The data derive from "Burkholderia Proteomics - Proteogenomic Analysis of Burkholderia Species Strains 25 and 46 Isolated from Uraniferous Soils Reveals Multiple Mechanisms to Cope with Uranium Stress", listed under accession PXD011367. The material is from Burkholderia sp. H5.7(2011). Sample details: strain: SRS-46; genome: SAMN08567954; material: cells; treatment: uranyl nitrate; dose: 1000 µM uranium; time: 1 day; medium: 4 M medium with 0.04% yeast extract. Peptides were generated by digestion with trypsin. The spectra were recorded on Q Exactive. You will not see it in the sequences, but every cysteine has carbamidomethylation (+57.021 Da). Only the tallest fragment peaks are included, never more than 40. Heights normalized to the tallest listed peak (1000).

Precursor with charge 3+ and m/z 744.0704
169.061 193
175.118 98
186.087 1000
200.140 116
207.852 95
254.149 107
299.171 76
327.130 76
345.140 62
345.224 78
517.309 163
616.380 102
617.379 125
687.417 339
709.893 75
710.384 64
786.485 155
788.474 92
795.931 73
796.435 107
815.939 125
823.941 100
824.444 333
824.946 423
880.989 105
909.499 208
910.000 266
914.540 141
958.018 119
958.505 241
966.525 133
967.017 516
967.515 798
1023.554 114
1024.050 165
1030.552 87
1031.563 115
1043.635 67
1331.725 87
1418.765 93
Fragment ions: 169.061 = b2-NH3 | 175.118 = y1 | 186.087 = b2 | 299.171 = b3 | 345.224 = y3 | 517.309 = y5 | 616.380 = y6 | 687.417 = y7 | 709.893 = y14(2+) | 786.485 = y8 | 795.931 = y16(2+) | 796.435 = y16(2+) iso1 | 815.939 = y17-NH3(2+) | 824.444 = y17(2+) | 824.946 = y17(2+) iso1 | 880.989 = y18(2+) | 909.499 = y19(2+) | 910.000 = y19(2+) iso1 | 914.540 = y9 | 966.525 = y20(2+) | 1331.725 = y13 | 1418.765 = y14
Likeliest peptide: ANINGLGTASSSDKQVAVTAGLR
Certainty: confident
Alternative assignments: none in contention
Mods: none
Error: +8.1 ppm
Share of listed intensity explained: 59%
Bond coverage: 15 of 22
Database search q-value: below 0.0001
From protein: Porin (WJ33_02490, A0A103RU65)
Protein positions: 356-378
Neutral mass: 2229.189 Da